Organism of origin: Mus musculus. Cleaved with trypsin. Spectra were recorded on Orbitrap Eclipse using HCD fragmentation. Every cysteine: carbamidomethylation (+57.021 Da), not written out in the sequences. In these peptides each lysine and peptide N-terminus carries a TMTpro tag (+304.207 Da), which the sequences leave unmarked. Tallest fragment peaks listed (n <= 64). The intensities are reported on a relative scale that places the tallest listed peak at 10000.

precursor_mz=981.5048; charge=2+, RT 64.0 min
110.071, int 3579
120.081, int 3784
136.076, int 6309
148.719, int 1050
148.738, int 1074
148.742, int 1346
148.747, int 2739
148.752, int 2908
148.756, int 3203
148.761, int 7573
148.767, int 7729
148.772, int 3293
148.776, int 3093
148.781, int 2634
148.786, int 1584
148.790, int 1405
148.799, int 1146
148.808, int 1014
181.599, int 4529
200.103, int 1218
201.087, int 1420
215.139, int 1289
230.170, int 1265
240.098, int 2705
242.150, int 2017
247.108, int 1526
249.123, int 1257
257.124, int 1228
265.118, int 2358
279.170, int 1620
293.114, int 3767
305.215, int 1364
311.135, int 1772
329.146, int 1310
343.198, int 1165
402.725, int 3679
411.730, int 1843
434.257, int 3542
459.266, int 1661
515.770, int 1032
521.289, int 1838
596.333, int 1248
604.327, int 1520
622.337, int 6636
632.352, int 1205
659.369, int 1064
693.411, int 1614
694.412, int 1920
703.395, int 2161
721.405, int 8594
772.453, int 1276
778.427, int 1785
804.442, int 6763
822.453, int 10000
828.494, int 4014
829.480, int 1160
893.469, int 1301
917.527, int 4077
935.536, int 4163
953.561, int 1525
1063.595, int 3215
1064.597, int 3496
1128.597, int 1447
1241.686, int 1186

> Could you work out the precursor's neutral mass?
1960.995 Da, where the mass equals 2 times (m/z − 1.00728).

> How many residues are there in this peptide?
Number of residues: 14.

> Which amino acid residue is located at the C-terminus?
L/I = leucine or isoleucine.

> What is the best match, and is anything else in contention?
ESTVTLQQAEYEFL - 99%

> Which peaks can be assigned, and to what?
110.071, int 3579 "n/a"
120.081, int 3784 "immonium F"
136.076, int 6309 "immonium Y"
148.719, int 1050 "n/a"
148.738, int 1074 "n/a"
148.742, int 1346 "n/a"
148.747, int 2739 "n/a"
148.752, int 2908 "n/a"
148.756, int 3203 "n/a"
148.761, int 7573 "n/a"
148.767, int 7729 "n/a"
148.772, int 3293 "n/a"
148.776, int 3093 "n/a"
148.781, int 2634 "n/a"
148.786, int 1584 "n/a"
148.790, int 1405 "n/a"
148.799, int 1146 "n/a"
148.808, int 1014 "n/a"
181.599, int 4529 "n/a"
200.103, int 1218 "n/a"
201.087, int 1420 "n/a"
215.139, int 1289 "n/a"
230.170, int 1265 "n/a"
240.098, int 2705 "n/a"
242.150, int 2017 "n/a"
247.108, int 1526 "n/a"
249.123, int 1257 "n/a"
257.124, int 1228 "n/a"
265.118, int 2358 "n/a"
279.170, int 1620 "y2"
293.114, int 3767 "n/a"
305.215, int 1364 "cleaved tag"
311.135, int 1772 "QAE-H2O internal"
329.146, int 1310 "QAE internal"
343.198, int 1165 "TLQ internal"
402.725, int 3679 "n/a"
411.730, int 1843 "n/a"
434.257, int 3542 "b1"
459.266, int 1661 "n/a"
515.770, int 1032 "n/a"
521.289, int 1838 "b2"
596.333, int 1248 "n/a"
604.327, int 1520 "b3-H2O"
622.337, int 6636 "b3"
632.352, int 1205 "n/a"
659.369, int 1064 "n/a"
693.411, int 1614 "a4"
694.412, int 1920 "n/a"
703.395, int 2161 "b4-H2O"
721.405, int 8594 "b4"
772.453, int 1276 "n/a"
778.427, int 1785 "n/a"
804.442, int 6763 "b5-H2O"
822.453, int 10000 "b5"
828.494, int 4014 "n/a"
829.480, int 1160 "n/a"
893.469, int 1301 "n/a"
917.527, int 4077 "b6-H2O"
935.536, int 4163 "b6"
953.561, int 1525 "n/a"
1063.595, int 3215 "b7"
1064.597, int 3496 "b7 M+1"
1128.597, int 1447 "n/a"
1241.686, int 1186 "n/a"

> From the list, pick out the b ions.
b1, b2, b3, b4, b5, b6 and b7.

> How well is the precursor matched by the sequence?
-0.2 ppm, based on a calculated m/z of 981.5050.